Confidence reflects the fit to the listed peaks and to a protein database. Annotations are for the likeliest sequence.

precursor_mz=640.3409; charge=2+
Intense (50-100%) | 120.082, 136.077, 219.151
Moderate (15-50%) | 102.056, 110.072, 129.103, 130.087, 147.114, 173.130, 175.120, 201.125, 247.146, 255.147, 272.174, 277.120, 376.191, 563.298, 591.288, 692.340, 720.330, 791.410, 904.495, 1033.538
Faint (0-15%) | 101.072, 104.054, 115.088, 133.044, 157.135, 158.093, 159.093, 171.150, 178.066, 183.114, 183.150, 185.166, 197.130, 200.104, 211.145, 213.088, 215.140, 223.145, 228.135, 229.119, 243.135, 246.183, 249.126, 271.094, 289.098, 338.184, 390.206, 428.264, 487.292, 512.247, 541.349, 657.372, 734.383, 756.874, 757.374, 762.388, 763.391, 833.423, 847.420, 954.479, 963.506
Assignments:
ion	m/z
y1 +R	175.120
y2 +P	272.174
y4 +YQ	563.298
y5 +E	692.340
y6 +V	791.410
y7 +L	904.495
y8 +E	1033.538
b2 +VF	247.146
b3 +E	376.191
y1-NH3	158.093
y2-NH3	255.147
a2	219.151
int VE-CO	201.125
int EL-CO	215.140
int VE	229.119
int EL	243.135
int FE-CO	249.126
int FE	277.120
int FEL	390.206
Imm-Q	101.072
Imm-E	102.056
Imm-F	120.082
Imm-Y	136.077
Peptide: VFELVEYQPR [confident, 99%]
Formula: C60H90N14O17
Calculated monoisotopic mass: 1278.6608 Da
Precursor mass error: +5.0 ppm
Bonds covered: 7 of 9
Order not fixed by the main ion series: V1-F2, Y7-Q8

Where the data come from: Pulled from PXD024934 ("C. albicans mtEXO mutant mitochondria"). organism=Candida albicans. The study examines how loss of the main mitochondrial RNA-degrading complex (mtEXO) changes the mitochondrial proteome of Candida albicans. Proteins from mitochondria isolated from mutant and control strains were compared by LC-MS/MS. Sample details: material: isolated mitochondria; extract: FASP trypsin digest. Digest: trypsin. Run on LTQ Orbitrap Elite, fragmented with HCD.